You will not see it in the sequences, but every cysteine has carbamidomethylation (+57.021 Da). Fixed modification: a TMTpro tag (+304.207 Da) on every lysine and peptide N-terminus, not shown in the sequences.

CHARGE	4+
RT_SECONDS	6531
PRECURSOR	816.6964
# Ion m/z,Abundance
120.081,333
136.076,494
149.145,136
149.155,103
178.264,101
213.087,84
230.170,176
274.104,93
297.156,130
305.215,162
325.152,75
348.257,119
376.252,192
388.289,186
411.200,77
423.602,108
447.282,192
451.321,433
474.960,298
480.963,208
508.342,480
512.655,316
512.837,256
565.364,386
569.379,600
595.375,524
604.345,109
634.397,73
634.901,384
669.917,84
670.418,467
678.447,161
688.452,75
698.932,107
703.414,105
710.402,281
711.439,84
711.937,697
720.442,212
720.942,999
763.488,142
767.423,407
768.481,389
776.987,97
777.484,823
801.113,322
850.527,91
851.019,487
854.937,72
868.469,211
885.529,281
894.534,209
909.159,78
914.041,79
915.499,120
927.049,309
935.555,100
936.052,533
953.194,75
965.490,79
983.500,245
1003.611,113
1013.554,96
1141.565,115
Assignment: SSLKLMATLFSTYASADTGDSGK
Estimated probability: 99%
Modifications: only the fixed ones
Chemical formula: C125[13C]21H238N28[15N]6O46S
Theoretical neutral mass: 3262.7577 Da
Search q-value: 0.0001
Protein match: Myosin-6 (Myh6, Q02566)
Protein's organism: Mus musculus
Neutral mass: 3262.756 Da
Residues the ladder does not order: S1-K4, T12-A14, S15-A16
Annotation: 720.942 (b8++); 777.484 (b9++); 711.937 (b8-H2O++); 569.379 (b5++); 936.052 (b12-H2O++); 595.375 (y3); 136.076 (imm. Y); 851.019 (b10++); 508.342 (y2); 670.418 (b7++); 451.321 (y1); 767.423 (y5); 768.481 (b9-H2O++); 634.901 (b6++); 120.081 (imm. F); 885.529 (b11-H2O++); 710.402 (y4); 512.837 (b4++); 983.500 (y7); 868.469 (y6); 894.534 (b11++); 305.215 (intact tag); 1141.565 (y9); 274.104 (int SAD); 965.490 (y7-H2O)

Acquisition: Sample: Mus musculus. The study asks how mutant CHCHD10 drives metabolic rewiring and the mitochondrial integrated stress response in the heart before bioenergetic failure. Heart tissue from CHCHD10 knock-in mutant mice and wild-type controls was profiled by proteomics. Conditions of this sample: material: heart. Proteolysis was carried out with trypsin. Mass spectrometer Orbitrap Fusion Lumos, fragmentation HCD.